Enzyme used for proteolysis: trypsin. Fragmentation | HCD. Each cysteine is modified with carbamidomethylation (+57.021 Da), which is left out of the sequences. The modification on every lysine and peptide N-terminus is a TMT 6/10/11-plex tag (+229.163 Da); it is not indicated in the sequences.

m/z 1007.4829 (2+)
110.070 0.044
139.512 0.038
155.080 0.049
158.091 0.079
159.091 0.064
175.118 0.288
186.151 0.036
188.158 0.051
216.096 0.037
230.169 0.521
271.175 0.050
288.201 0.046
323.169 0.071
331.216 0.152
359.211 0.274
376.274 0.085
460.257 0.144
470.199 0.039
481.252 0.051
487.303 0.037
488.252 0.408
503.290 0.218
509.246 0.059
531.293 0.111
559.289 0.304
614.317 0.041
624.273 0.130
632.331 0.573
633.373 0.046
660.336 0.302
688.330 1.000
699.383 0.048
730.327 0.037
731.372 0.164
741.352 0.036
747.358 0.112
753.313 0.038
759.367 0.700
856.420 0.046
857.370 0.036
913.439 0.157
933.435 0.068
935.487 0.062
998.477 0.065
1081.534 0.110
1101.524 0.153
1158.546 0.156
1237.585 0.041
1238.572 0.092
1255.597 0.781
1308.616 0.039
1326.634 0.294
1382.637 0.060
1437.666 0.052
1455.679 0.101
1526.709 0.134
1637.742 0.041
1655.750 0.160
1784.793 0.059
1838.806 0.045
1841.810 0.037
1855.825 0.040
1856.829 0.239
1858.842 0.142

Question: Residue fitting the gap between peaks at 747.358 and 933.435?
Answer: The gap comes to 186.077. The residue that fits is tryptophan (W), residue mass 186.079.

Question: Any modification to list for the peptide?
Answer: No modifications to list.

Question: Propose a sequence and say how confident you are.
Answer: {"EEAEAPGPAWDESQLR": "99%"}

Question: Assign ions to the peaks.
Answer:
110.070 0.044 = none
139.512 0.038 = none
155.080 0.049 = int PG
158.091 0.079 = y1-NH3
159.091 0.064 = Imm-W
175.118 0.288 = y1
186.151 0.036 = none
188.158 0.051 = none
216.096 0.037 = int SQ
230.169 0.521 = intact tag
271.175 0.050 = y2-NH3
288.201 0.046 = y2
323.169 0.071 = int APGP
331.216 0.152 = a1
359.211 0.274 = b1
376.274 0.085 = none
460.257 0.144 = a2
470.199 0.039 = int PAWD
481.252 0.051 = none
487.303 0.037 = none
488.252 0.408 = b2
503.290 0.218 = y4
509.246 0.059 = int PGPAW
531.293 0.111 = a3
559.289 0.304 = b3
614.317 0.041 = y5-H2O
624.273 0.130 = int PGPAWD
632.331 0.573 = y5
633.373 0.046 = none
660.336 0.302 = a4
688.330 1.000 = b4
699.383 0.048 = none
730.327 0.037 = y6-NH3
731.372 0.164 = a5
741.352 0.036 = b5-H2O
747.358 0.112 = y6
753.313 0.038 = none
759.367 0.700 = b5
856.420 0.046 = b6
857.370 0.036 = none
913.439 0.157 = b7
933.435 0.068 = y7
935.487 0.062 = none
998.477 0.065 = p-H2O(2+)
1081.534 0.110 = b9
1101.524 0.153 = y9
1158.546 0.156 = y10
1237.585 0.041 = y11-H2O
1238.572 0.092 = y11-NH3
1255.597 0.781 = y11
1308.616 0.039 = y12-H2O
1326.634 0.294 = y12
1382.637 0.060 = b11
1437.666 0.052 = y13-H2O
1455.679 0.101 = y13
1526.709 0.134 = y14
1637.742 0.041 = y15-H2O
1655.750 0.160 = y15
1784.793 0.059 = none
1838.806 0.045 = none
1841.810 0.037 = none
1855.825 0.040 = none
1856.829 0.239 = none
1858.842 0.142 = none

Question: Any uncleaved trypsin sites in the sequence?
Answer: None were missed.